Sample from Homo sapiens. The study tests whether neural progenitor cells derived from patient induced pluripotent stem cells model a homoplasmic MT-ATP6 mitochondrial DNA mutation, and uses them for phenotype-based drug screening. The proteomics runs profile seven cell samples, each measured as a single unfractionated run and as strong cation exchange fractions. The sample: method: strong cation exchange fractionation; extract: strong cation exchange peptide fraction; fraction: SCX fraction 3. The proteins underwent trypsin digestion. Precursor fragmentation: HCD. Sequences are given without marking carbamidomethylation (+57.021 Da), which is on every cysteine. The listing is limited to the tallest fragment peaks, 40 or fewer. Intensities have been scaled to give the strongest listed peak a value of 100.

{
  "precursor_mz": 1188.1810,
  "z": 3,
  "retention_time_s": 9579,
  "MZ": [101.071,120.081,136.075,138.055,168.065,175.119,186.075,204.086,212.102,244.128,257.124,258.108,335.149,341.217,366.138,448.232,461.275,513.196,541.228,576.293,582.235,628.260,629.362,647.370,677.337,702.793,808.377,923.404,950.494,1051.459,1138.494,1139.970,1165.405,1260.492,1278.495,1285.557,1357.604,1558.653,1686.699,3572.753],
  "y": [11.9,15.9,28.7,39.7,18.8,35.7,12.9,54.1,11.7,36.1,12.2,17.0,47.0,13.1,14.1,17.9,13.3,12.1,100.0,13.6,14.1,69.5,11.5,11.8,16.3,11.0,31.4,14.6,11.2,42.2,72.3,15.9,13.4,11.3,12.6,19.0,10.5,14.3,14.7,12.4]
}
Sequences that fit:
- EQCCLSEEEIEQIVQQSDAFSGADMTQLCR as its M+1 isotope (90%)
Modifications: only the fixed ones | Matched intensity: 47% | Protein's organism: Homo sapiens | Neutral mass: 3561.521 Da (M+1 peak)
Annotated peaks:
101.071	imm. Q
120.081	imm. F
175.119	y1
257.124	internal QQ
258.108	b2
335.149	y2
341.217	internal QIV
448.232	y3
576.293	y4
677.337	y5
808.377	y6
923.404	y7
1051.459	y9
1138.494	y10
1165.405	b9
1260.492	b10-H2O
1278.495	b10
1285.557	y11
1558.653	y14
1686.699	y15